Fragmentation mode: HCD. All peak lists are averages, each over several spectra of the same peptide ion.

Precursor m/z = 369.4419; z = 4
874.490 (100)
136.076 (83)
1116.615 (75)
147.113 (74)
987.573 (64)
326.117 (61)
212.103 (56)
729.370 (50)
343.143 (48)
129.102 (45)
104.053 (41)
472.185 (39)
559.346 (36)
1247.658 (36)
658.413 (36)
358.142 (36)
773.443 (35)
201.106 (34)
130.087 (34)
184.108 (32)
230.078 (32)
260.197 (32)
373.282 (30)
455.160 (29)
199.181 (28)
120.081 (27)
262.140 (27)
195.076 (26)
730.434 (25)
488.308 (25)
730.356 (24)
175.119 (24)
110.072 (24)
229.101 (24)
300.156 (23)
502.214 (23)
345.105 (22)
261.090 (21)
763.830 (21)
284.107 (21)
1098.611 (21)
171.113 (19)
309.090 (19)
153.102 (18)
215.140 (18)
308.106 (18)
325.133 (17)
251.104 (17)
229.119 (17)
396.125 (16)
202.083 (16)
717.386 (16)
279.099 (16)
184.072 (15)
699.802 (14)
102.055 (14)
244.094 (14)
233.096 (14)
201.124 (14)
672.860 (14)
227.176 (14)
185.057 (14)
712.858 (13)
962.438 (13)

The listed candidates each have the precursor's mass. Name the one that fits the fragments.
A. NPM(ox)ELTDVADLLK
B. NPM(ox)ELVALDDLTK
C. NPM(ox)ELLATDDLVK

Choice A, NPM(ox)ELTDVADLLK. Matches among the b and y ions: 11 for A, 5 for B and 5 for C.

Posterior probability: 0.99
Fragment ions: {"Imm-E": 102.06, "Imm-M": 104.05, "y1-H2O": 129.10, "y1-NH3": 130.09, "y1": 147.11, "a2": 184.11, "b2-NH3": 195.08, "b2": 212.10, "y2": 260.20, "internal-ADL": 300.16, "y3": 373.28, "y4": 488.31, "y5": 559.35, "y6": 658.41, "y7": 773.44, "y8": 874.49, "y9": 987.57, "y10-H2O": 1098.61, "y10": 1116.62}